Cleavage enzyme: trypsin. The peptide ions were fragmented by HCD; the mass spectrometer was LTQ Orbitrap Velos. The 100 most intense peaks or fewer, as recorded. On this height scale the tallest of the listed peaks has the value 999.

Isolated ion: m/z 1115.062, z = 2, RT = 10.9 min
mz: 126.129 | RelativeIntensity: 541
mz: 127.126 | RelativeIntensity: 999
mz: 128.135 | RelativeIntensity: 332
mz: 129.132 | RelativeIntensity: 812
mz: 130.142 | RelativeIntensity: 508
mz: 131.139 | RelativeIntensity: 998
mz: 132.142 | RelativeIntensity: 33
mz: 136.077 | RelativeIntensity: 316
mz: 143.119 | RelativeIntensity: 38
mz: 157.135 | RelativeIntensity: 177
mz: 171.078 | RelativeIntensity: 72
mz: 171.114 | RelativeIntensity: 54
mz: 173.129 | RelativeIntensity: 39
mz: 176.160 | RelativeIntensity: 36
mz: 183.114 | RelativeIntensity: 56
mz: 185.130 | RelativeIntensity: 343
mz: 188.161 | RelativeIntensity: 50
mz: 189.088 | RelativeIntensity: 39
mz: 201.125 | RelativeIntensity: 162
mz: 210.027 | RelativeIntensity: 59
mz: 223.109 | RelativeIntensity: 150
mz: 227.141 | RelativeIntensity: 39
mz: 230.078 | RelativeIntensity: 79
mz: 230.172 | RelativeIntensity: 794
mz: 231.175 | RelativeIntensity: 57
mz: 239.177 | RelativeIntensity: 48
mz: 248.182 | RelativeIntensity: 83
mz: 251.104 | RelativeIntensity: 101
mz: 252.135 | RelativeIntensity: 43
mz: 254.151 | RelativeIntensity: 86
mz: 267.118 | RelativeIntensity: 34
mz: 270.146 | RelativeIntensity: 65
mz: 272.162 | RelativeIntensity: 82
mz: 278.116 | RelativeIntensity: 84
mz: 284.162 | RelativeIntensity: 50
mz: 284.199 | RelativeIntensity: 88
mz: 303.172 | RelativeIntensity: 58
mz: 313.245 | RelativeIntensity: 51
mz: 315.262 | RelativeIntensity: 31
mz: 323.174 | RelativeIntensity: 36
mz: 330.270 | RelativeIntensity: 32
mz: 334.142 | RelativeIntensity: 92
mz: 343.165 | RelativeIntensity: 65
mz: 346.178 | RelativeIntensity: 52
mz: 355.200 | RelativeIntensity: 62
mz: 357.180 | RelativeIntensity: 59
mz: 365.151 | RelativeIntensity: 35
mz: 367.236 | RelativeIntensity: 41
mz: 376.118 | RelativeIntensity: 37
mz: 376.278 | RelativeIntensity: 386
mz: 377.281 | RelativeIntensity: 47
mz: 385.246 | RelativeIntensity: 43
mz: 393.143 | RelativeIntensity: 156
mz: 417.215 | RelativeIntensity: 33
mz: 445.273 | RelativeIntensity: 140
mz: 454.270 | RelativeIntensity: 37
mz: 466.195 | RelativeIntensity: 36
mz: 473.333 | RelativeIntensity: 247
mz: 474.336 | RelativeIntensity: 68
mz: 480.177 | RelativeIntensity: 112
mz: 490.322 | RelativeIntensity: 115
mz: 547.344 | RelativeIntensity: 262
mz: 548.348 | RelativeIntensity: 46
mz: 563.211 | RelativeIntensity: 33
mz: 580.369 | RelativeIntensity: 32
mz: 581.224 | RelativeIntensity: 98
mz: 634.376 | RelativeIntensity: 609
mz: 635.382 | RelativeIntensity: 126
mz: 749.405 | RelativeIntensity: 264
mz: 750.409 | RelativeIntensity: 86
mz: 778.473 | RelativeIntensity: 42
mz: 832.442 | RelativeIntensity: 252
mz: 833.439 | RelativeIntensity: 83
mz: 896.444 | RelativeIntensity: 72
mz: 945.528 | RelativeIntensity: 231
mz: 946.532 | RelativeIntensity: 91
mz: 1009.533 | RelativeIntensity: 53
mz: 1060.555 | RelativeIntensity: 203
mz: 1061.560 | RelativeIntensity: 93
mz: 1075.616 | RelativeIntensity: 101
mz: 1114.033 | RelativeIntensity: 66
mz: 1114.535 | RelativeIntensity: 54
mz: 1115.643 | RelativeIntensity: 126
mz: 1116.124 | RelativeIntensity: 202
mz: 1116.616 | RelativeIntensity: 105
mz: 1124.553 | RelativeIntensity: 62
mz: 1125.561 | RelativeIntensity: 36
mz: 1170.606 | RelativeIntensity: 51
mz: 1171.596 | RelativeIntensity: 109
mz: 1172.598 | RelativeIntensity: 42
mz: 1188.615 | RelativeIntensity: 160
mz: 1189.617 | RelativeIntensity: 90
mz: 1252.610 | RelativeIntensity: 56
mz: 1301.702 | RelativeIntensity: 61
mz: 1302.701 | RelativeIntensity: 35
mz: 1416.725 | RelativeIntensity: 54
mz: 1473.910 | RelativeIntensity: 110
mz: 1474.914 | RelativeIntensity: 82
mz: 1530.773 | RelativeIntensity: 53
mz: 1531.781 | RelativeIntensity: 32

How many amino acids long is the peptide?
It has 18 residues.

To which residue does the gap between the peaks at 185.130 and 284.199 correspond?
gap=99.069; residue=valine (V); residue mass=99.068

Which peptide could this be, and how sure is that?
LAVTSYNDIQDLM[+15.9949]DSGNK[+229.1629]
Match probability: 99%

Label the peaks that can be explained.
126.129	reporter ion
127.126	reporter ion
128.135	reporter ion
129.132	reporter ion
130.142	reporter ion
131.139	reporter ion
132.142	reporter ion 13C
136.077	immonium Y
157.135	a2
185.130	b2
230.172	whole tag
231.175	whole tag 13C
254.151	int. AVT-H2O
272.162	int. AVT
284.199	b3
343.165	int. NDI
357.180	int. DIQ
365.151	int. SYN
367.236	b4-H2O
376.278	y1
377.281	y1 13C
385.246	b4
393.143	int. YND
454.270	b5-H2O
466.195	int. TSYN
480.177	int. SYND
490.322	y2
547.344	y3
548.348	y3 13C
634.376	y4
635.382	y4 13C
749.405	y5
750.409	y5 13C
832.442	y6-CH4SO
833.439	y6-CH4SO 13C
896.444	y6
945.528	y7-CH4SO
946.532	y7-CH4SO 13C
1009.533	y7
1060.555	y8-CH4SO
1061.560	y8-CH4SO 13C
1124.553	y8
1125.561	y8 13C
1188.615	y9-CH4SO
1189.617	y9-CH4SO 13C
1252.610	y9
1301.702	y10-CH4SO
1302.701	y10-CH4SO 13C
1416.725	y11-CH4SO
1530.773	y12-CH4SO
1531.781	y12-CH4SO 13C

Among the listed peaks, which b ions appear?
b2, b3 and b4.

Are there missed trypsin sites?
None present.

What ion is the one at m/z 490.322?
m/z 490.322 is y2: the last 2 residues (NK), charge 1+.